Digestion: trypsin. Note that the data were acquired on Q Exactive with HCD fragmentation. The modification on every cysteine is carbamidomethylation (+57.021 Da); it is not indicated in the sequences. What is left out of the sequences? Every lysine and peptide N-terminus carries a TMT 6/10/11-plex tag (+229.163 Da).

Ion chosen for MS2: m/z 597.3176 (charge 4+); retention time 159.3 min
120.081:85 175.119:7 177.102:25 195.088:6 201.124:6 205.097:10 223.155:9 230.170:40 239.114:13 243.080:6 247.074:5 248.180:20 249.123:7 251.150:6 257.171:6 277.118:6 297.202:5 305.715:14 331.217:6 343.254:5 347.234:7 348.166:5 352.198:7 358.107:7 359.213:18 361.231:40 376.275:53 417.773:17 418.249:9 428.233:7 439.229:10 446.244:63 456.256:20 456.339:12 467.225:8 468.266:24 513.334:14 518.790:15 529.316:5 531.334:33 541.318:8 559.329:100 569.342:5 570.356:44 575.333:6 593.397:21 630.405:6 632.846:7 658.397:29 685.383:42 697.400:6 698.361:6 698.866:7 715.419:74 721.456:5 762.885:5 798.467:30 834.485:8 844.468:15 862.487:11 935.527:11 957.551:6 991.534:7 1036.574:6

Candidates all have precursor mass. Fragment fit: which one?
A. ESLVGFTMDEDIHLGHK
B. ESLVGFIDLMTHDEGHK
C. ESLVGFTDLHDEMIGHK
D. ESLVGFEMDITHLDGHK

D, peptide ESLVGFEMDITHLDGHK. Matched b and y ions per candidate: 11 for A, 11 for B, 11 for C and 21 for D.

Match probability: 99%
Fragment assignments:
120.081,imm(F)
177.102,internal GF-CO
195.088,internal GH
201.124,internal SL
205.097,internal GF
223.155,internal HL-CO
230.170,whole tag
239.114,internal TH
247.074,internal MD
249.123,internal FE-CO
251.150,internal HL
257.171,y2(2+)
277.118,internal FE
331.217,a1
352.198,internal ITH
359.213,b1
376.275,y1
418.249,a2
428.233,b2-H2O
446.244,b2
467.225,internal DITH
468.266,y6(2+)
513.334,y2
518.790,y7(2+)
531.334,a3
541.318,b3-H2O
559.329,b3
570.356,y3
575.333,y8(2+)
630.405,a4
632.846,y9(2+)
658.397,b4
685.383,y4
698.361,y10(2+)
698.866,y10(2+)+i
715.419,b5
762.885,y11(2+)
798.467,y5
862.487,b6
935.527,y6
991.534,b7
1036.574,y7